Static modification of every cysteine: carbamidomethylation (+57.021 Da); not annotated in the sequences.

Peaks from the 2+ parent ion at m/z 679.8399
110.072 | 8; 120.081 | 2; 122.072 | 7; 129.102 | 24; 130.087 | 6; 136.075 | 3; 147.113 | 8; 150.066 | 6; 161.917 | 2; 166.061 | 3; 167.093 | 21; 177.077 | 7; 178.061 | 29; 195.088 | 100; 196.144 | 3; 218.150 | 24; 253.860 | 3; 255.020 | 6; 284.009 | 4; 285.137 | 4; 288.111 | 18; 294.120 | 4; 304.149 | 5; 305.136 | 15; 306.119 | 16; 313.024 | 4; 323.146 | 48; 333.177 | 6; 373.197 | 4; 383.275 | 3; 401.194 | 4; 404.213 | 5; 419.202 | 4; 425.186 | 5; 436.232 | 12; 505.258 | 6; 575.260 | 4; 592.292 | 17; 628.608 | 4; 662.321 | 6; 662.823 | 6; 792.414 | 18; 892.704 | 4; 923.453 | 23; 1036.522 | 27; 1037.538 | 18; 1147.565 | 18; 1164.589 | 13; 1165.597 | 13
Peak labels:
* 147.113 = y1 +K
* 218.150 = y2 +A
* 333.177 = y3 +D
* 404.213 = y4 +A
* 505.258 = y5 +T
* 592.292 = y6 +S
* 792.414 = y8 +SL
* 923.453 = y9 +M
* 1036.522 = y10 +L
* 1164.589 = y11 +Q
* 195.088 = b2 +GH
* 323.146 = b3 +Q
* 436.232 = b4 +L
* 129.102 = y1-H2O
* 130.087 = y1-NH3
* 575.260 = y6-NH3
* 1147.565 = y11-NH3
* 177.077 = b2-H2O
* 305.136 = b3-H2O
* 306.119 = b3-NH3
* 419.202 = b4-NH3
* 167.093 = a2
* 110.072 = imm(H)
* 1165.597 = y11 M+1
Candidates, best first:
1) GHQLMSLSTADAK (99%)
Modified residues: none
Elemental formula: C56H95N17O20S
Explained intensity: 74%
Precursor neutral mass: 1357.665 Da
Residues whose order the peaks leave open: G1-H2, S6-L7

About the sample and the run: The sample analysed here came from Homo sapiens. Fragmentation method: HCD.